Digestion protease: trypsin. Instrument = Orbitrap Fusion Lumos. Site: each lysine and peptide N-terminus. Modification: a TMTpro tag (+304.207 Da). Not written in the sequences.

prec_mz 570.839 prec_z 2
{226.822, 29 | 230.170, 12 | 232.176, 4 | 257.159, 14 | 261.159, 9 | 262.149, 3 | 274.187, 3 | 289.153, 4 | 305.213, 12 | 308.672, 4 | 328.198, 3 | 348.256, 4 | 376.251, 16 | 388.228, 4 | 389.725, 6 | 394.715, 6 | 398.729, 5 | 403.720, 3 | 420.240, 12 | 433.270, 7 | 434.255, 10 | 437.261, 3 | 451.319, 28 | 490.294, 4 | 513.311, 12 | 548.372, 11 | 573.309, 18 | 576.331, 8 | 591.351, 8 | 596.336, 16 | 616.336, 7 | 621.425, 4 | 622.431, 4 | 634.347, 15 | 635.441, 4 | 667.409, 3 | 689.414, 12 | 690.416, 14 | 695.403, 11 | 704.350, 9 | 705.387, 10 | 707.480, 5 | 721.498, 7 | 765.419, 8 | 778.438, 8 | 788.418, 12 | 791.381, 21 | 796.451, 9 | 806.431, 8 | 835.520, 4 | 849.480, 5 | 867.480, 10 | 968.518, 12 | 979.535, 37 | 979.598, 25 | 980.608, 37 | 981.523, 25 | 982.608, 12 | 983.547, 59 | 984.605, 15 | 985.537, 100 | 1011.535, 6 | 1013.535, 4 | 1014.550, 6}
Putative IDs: {"AGYVTAVR": "90%"}
Molecular formula: C45[13C]7H86N12[15N]2O14 | Share of listed intensity explained: 16% | Backbone bonds with an ion: 6 of 7
Peak annotations: {"b3": 596.336, "b1": 376.251, "y2-17": 257.159, "cleaved tag": 305.213, "b4": 695.403, "b6": 867.480, "b5": 796.451, "b5-18": 778.438, "y7": 765.419, "b2": 433.270, "b6-18": 849.480, "a1": 348.256, "y3-17": 328.198, "a4": 667.409, "y2": 274.187}
Apparently also in the isolation window: AGGGSATLSMGQAAAR, charge 3, m/z 570.64; its peaks: y4 388.228, b3 490.294, y6 573.309, b5 634.347, y7 704.350, b6 705.387, y8 791.381, b7 806.431